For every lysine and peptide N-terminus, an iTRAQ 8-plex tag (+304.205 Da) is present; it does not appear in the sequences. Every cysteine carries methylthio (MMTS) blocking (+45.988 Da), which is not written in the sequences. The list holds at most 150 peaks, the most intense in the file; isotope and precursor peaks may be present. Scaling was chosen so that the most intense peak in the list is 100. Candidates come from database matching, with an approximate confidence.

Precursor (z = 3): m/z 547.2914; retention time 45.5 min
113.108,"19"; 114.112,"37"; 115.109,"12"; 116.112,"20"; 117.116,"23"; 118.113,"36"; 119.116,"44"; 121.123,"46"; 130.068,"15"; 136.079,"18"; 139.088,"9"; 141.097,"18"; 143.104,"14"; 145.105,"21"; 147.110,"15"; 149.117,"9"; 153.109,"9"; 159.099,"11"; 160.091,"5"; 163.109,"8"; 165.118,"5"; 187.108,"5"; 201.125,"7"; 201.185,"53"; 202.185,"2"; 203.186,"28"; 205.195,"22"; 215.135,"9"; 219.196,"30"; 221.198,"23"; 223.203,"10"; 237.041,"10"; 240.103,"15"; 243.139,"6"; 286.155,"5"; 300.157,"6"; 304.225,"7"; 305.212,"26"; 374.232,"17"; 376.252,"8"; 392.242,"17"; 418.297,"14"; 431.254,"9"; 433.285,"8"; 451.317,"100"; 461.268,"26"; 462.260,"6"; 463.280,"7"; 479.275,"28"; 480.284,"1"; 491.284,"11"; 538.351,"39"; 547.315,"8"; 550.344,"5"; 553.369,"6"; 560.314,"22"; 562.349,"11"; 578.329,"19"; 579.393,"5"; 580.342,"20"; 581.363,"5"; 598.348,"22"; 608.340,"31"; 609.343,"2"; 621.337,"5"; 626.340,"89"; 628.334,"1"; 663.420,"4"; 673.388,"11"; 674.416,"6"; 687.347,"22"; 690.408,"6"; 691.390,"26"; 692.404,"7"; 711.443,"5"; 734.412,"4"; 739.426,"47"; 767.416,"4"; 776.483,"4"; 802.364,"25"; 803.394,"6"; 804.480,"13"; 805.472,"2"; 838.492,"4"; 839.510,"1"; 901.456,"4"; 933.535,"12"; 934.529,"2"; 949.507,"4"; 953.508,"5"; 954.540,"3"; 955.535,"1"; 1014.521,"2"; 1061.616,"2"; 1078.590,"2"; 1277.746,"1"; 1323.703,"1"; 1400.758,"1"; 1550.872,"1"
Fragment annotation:
- 451.317: y1
- 538.351: y2
- 687.347: y3
- 802.364: y4
- 901.456: y5
- 1014.521: y6
- 392.242: b1
- 479.275: b2
- 626.340: b3
- 739.426: b4
- 838.492: b5
- 953.508: b6
- 461.268: b2-H2O
- 608.340: b3-H2O
- 598.348: a3
- 305.212: tag ion
- 113.108: reporter ion
- 114.112: reporter ion
- 115.109: reporter ion
- 116.112: reporter ion
- 117.116: reporter ion
- 118.113: reporter ion
- 119.116: reporter ion
- 121.123: reporter ion
- 609.343: b3-H2O isotope
Call: SSFLVDCSK
Match probability: 0.99
Modifications: only the fixed ones | Formula: C57[13C]14H118N16[15N]2O21S2 | Bonds covered: 8 of 8 | Protein match: Filamin-B (FLNB, O75369) | Species: Homo sapiens | Order not shown by the fragments: none

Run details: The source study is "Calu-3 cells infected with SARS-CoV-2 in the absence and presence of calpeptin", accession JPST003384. Taxonomy: Homo sapiens. Experimental condition: strain: Calu-3; material: cells. enzyme=trypsin. The instrument in this experiment was TripleTOF 5600.